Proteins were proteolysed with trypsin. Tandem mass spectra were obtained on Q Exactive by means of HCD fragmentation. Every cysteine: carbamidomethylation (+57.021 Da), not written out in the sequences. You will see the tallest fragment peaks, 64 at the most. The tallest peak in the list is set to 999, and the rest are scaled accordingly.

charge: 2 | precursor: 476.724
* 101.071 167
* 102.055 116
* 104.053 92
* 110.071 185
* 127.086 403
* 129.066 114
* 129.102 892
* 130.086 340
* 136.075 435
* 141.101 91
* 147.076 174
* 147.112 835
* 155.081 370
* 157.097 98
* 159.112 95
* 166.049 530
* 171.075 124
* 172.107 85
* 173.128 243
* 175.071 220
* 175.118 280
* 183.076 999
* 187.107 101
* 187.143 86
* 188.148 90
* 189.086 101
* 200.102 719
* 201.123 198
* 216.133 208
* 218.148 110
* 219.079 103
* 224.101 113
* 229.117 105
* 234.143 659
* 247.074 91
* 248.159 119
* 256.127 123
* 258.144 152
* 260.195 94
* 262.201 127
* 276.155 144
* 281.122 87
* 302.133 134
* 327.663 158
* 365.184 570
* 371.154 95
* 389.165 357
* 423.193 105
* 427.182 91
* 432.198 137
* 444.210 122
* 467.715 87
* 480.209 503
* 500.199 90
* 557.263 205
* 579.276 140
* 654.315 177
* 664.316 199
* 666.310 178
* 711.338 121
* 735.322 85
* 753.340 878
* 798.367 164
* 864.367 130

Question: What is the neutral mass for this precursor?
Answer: 951.433 Da = 2 × (m/z − 1.00728).

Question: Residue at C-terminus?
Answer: K, lysine.

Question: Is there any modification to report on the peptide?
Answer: No.

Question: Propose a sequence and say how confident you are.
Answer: AQSSVDMSK, probability 99%

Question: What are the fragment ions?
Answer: imm Q = 101.071, imm M = 104.053, y1-18 = 129.102, y1-17 = 130.086, SS-28 internal = 147.076, y1 = 147.112, SV-28 internal = 159.112, a2 = 172.107, SS internal = 175.071, b2-17 = 183.076, SV internal = 187.107, b2 = 200.102, y2-18 = 216.133, MS internal = 219.079, y2 = 234.143, DM internal = 247.074, SVD internal = 302.133, y3 = 365.184, SSVD internal = 389.165, y8-18^2 = 432.198, precursor-18^2 = 467.715, y4 = 480.209, y5 = 579.276, y6 = 666.310, y7 = 753.340, y8-17 = 864.367

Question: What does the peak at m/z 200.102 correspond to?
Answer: At m/z 200.102 the ion is b2, which denotes the first 2 residues (AQ), charge 1+.

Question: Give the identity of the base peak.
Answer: m/z 183.076 is due to b2-17, that is, the first 2 residues (AQ), charge 1+ after loss of ammonia.